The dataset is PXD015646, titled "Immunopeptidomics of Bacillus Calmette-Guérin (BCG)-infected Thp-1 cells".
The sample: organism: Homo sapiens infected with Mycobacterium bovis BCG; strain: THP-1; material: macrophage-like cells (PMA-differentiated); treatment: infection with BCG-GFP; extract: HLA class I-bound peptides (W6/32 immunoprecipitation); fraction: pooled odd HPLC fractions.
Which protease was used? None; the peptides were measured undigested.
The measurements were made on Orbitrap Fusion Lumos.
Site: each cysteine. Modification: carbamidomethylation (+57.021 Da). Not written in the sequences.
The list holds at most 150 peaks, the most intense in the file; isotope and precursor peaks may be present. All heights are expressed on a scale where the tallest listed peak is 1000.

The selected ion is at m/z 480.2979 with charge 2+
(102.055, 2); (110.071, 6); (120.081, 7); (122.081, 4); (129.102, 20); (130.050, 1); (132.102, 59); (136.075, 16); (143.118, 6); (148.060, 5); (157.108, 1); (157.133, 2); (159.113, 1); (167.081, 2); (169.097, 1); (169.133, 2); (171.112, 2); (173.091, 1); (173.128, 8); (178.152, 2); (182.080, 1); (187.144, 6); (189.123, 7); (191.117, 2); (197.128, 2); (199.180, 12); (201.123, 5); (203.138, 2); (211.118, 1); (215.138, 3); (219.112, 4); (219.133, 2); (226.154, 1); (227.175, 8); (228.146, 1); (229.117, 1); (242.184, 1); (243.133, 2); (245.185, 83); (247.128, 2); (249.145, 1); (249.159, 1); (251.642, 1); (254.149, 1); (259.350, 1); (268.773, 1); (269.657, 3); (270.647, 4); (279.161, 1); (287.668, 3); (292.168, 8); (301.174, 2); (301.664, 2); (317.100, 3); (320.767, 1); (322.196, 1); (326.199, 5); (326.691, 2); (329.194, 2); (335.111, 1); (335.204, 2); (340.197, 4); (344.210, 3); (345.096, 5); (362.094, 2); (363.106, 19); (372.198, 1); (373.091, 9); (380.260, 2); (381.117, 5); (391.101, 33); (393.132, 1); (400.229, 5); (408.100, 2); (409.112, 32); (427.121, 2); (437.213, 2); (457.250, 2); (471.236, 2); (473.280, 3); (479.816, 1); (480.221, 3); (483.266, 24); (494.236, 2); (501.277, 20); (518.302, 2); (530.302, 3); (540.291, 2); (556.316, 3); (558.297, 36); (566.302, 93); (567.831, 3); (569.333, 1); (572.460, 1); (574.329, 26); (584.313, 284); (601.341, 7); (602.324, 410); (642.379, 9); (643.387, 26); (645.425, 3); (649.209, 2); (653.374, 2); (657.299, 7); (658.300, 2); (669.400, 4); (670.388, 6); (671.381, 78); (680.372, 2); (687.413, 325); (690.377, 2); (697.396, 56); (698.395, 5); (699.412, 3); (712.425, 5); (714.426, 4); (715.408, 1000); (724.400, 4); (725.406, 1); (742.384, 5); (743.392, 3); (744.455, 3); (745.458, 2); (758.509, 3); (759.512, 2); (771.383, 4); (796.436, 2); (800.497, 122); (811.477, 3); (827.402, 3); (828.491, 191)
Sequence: RATATTLIL
Assignment confidence: 0.99
Precursor mass error: +0.1 ppm; Intensity explained: 80%; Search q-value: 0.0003; Precursor neutral mass: 958.581 Da; Order not fixed by the main ion series: R1-A2
Annotated peaks: 132.102 is y1; 173.091 is int(AT); 187.144 is int(TL-28); 197.128 is int(TL-18); 211.118 is b2-17; 215.138 is int(TL); 227.175 is y2-18; 228.146 is b2; 245.185 is y2; 301.664 is b6^2; 329.194 is b3; 400.229 is b4; 473.280 is a5; 483.266 is b5-18; 501.277 is b5; 574.329 is a6; 584.313 is b6-18; 602.324 is b6; 687.413 is a7; 697.396 is b7-18; 698.395 is b7-18+i; 715.408 is b7; 800.497 is a8; 828.491 is b8